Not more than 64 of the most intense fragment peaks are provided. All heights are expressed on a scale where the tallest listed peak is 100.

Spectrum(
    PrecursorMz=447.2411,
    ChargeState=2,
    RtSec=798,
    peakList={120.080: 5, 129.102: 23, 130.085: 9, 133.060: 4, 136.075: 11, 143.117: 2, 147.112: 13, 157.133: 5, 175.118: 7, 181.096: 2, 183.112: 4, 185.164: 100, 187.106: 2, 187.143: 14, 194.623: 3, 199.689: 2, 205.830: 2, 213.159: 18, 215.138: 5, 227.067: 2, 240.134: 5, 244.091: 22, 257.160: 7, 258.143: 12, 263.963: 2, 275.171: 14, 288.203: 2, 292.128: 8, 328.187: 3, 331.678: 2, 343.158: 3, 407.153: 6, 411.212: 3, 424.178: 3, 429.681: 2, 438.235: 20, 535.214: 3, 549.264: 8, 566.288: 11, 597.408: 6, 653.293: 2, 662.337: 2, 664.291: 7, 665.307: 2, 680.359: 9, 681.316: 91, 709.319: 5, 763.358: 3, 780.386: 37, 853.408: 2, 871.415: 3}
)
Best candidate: LVDQYQK
Posterior probability: 0.99
PTMs: none
Theoretical neutral mass: 892.4654 Da
Precursor mass error: +2.5 ppm
Intensity explained: 80%
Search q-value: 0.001
Protein match: Pre-RNA processing 21 (prp-21, G5ECL3)
Protein positions: 179-185
Species: Caenorhabditis elegans
Order taken from the database: none
What each peak is: 129.102: y1-H2O, 130.085: y1-NH3, 136.075: Y immonium, 147.112: y1, 185.164: a2, 213.159: b2, 244.091: int(DQ), 257.160: y2-H2O, 258.143: y2-NH3, 275.171: y2, 292.128: int(QY), 328.187: b3, 343.158: int(VDQ), 407.153: int(DQY), 438.235: y3, 535.214: int(DQYQ), 549.264: y4-NH3, 566.288: y4, 664.291: y5-NH3, 681.316: y5, 763.358: y6-NH3, 780.386: y6

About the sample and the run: Organism(s): Caenorhabditis elegans. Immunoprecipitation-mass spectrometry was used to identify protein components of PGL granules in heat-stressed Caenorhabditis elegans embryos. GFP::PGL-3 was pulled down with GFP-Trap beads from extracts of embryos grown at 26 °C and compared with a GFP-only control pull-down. Conditions of this sample: material: embryos; treatment: heat stress (26 °C); extract: GFP-Trap immunoprecipitation. Protease used: trypsin. How were the spectra acquired? On Orbitrap Exploris 480, using HCD.